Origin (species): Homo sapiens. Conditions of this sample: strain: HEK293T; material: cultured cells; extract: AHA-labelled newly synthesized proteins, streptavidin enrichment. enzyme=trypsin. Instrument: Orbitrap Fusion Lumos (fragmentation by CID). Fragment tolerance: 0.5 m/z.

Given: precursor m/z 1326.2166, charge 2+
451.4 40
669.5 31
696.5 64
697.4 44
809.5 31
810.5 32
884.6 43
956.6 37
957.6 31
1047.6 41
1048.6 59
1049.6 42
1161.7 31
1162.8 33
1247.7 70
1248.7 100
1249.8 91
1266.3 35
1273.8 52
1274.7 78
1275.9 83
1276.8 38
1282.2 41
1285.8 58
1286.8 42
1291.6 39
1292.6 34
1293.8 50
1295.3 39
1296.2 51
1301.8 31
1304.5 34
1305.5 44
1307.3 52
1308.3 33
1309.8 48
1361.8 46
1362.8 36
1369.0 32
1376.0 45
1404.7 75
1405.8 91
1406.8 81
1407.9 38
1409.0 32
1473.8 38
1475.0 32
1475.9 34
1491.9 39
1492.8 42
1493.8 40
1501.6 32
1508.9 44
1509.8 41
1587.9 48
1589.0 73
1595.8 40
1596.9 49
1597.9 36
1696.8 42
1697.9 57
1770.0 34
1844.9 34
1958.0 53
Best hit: (+304.21)-YLDLFTSFISLYNTSMK(+304.21)
Assignment confidence: almost certain
Other possibilities: -
Mods: a TMTpro tag on the N-terminus and a TMTpro tag on K17 | Calculated monoisotopic mass: 2650.4214 Da | Precursor error: -1.0 ppm | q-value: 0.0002 | Species: Homo sapiens | Precursor neutral mass: 2650.419 Da
What each peak is:
ion	m/z
y1	451.4
y3	669.5
y5	884.6
y6	1047.6
y8	1247.7
b3	696.5
b4	809.5
b5	956.6
b8	1291.6
b9	1404.7
b10	1491.9
b8 iso1	1292.6
b10 iso1	1492.8